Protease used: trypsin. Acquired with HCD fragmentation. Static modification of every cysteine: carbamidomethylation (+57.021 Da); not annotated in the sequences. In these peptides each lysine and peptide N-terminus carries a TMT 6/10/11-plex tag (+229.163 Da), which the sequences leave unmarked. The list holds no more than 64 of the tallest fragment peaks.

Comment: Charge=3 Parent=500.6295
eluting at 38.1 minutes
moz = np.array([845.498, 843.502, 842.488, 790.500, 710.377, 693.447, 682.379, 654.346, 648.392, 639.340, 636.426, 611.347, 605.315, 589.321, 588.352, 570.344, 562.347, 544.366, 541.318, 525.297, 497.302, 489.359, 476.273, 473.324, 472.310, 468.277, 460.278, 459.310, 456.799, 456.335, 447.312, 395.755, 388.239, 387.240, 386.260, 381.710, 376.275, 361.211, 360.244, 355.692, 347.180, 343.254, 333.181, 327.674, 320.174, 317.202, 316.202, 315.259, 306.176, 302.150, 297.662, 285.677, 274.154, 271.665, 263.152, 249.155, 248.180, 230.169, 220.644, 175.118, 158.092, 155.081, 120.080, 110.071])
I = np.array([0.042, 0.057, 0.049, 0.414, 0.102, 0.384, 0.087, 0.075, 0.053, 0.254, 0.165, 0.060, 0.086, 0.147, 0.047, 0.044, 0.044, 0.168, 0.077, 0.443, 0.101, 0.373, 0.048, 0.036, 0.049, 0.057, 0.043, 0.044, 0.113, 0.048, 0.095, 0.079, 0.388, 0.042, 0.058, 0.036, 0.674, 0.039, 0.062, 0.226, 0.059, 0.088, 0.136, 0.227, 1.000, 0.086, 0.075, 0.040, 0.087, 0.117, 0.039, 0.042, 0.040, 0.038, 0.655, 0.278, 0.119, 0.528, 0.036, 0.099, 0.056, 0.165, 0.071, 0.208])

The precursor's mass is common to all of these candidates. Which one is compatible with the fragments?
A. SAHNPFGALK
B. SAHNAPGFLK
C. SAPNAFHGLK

Candidate B. b and y ions matched: 8 for A, 14 for B and 4 for C.

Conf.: 0.99
Matched peaks: {"376.28": "y1", "489.36": "y2", "636.43": "y3", "693.45": "y4", "790.50": "y5", "395.76": "y5++", "317.20": "b1", "388.24": "b2", "525.30": "b3", "263.15": "b3++", "639.34": "b4", "320.17": "b4++", "710.38": "b5", "355.69": "b5++", "387.24": "y5-NH3++", "347.18": "b5-NH3++", "360.24": "a2", "497.30": "a3", "611.35": "a4", "682.38": "a5", "155.08": "internal PG", "302.15": "internal PGF", "110.07": "immonium H", "120.08": "immonium F", "230.17": "whole tag"}